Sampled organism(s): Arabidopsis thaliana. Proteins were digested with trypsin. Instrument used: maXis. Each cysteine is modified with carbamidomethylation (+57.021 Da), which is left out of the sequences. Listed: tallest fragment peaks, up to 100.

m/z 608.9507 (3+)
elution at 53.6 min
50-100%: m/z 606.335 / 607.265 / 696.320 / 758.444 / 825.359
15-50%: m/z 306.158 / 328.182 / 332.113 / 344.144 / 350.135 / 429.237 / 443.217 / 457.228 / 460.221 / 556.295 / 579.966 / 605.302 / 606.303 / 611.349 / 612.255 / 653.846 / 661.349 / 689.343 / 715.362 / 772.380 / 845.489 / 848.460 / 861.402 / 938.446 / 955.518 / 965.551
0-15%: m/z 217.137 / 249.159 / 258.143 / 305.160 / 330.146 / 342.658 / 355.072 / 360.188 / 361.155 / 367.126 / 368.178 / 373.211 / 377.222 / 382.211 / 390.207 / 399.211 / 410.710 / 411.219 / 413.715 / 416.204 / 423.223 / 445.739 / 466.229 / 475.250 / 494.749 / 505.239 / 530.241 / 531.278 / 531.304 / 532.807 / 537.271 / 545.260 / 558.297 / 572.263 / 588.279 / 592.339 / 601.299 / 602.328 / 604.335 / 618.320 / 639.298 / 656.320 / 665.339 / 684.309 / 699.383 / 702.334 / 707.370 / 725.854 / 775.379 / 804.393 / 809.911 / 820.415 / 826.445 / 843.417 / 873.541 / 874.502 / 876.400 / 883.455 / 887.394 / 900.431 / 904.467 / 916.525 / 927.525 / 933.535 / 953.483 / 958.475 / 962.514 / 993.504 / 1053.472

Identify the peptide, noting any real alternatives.
IDDLVSEDLEGSEFEK
Confidence in the match: 99%

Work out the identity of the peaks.
y3	423.223
y5	639.298
y6	696.320
y7	825.359
y8	938.446
y9	1053.472
b3	344.144
b4	457.228
b5	556.295
b8	887.394
y2-18	258.143

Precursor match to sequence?
Since the calculated m/z is 608.9510, the error works out to -0.5 ppm.

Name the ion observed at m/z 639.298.
m/z 639.298 is due to y5, that is, the last 5 residues (SEFEK), charge 1+.

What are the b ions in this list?
b3, b4, b5 and b8.